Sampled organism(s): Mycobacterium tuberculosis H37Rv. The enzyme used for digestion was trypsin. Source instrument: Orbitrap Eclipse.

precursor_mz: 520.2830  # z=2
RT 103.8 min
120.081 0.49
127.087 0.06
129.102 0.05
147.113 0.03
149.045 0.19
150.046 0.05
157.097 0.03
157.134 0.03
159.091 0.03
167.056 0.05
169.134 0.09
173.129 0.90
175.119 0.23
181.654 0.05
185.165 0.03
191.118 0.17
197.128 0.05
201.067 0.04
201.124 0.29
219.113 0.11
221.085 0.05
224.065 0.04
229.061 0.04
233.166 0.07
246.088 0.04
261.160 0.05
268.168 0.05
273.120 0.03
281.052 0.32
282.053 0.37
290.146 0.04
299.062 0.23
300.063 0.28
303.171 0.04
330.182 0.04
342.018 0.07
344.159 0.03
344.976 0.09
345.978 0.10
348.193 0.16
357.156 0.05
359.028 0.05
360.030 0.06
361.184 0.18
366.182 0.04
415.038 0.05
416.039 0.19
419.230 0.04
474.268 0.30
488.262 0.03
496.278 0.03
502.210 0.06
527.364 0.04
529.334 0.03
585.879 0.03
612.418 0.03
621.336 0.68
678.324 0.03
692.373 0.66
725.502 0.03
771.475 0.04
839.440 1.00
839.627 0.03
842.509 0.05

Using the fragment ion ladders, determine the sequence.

Precursor m/z 520.2830, charge 2+, neutral mass 1038.551 Da.

y ladder from the C-terminus, baseline water + proton = 19.018:
y1 175.119: +156.101 = R
y2 290.146: +115.027 = D
y3 361.184: +71.038 = A
y4 474.268: +113.084 = L/I
y5 621.336: +147.068 = F
y6 692.373: +71.037 = A
y7 839.440: +147.067 = F
Spacing between the final y ion and MH+: 200.12 = perhaps L/I + S, or T + V (order unknown)

b series, reading in from the N-terminus, initial value a proton (1.007):
b2 201.124: +200.117 = perhaps L/I + S, or T + V (order unknown)
b3 348.193: +147.069 = F
b4 419.230: +71.037 = A

That gives {200.117}FAFLADR; these steps do not settle the rest. Mass does not tell L from I, so L stands for either.

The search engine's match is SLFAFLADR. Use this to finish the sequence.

200.117: SL, 200.116 by calculation
Whole peptide: calculated 1038.550 Da, measured 1038.551.

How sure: 99%
Ions assigned:
immonium F 120.08
a2 173.13
y1 175.12
int(FA-CO) 191.12
b2 201.12
int(FA) 219.11
int(LF-CO) 233.17
int(LF) 261.16
y2-NH3 273.12
y2 290.15
b3-H2O 330.18
y3-NH3 344.16
b3 348.19
y3 361.18
int(FAF) 366.18
b4 419.23
y4 474.27
y5 621.34
y6 692.37
y7 839.44